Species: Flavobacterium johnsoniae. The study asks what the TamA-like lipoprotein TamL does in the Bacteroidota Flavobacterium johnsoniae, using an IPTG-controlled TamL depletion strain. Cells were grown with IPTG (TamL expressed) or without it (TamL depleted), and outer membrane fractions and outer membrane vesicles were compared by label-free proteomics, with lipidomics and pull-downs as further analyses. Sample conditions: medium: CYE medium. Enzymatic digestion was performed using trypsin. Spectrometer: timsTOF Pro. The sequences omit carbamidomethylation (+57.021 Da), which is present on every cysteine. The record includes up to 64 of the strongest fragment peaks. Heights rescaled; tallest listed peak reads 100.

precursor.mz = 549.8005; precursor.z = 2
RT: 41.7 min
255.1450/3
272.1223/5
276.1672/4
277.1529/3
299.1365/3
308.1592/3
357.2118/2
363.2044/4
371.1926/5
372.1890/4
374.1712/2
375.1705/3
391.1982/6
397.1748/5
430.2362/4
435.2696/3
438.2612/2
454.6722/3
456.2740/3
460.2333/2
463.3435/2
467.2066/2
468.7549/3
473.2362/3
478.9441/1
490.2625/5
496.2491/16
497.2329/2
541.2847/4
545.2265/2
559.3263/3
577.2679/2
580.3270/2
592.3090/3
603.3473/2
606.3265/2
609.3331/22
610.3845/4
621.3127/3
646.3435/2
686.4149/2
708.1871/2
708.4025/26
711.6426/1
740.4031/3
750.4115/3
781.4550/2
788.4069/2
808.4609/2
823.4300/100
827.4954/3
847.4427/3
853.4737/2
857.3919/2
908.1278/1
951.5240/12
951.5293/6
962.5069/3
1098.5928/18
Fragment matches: 496.2491 [y4], 609.3331 [y5], 708.4025 [y6], 823.4300 [y7], 951.5240 [y8], 276.1672 [b2], 391.1982 [b3], 490.2625 [b4], 603.3473 [b5], 750.4115 [b6], 592.3090 [y5-NH3], 374.1712 [b3-NH3], 473.2362 [b4-NH3], 363.2044 [a3], 541.2847 [precursor-NH3(2+)], 1098.5928 [precursor]
Candidates:
1. FKDVIFSSR 99%
Mods: none | Molecular formula: C51H79N13O14 | Matched intensity: 67% | Cleavages seen: 6 of 8 | Precursor neutral mass: 1097.586 Da | Order not fixed by the main ion series: S7-R9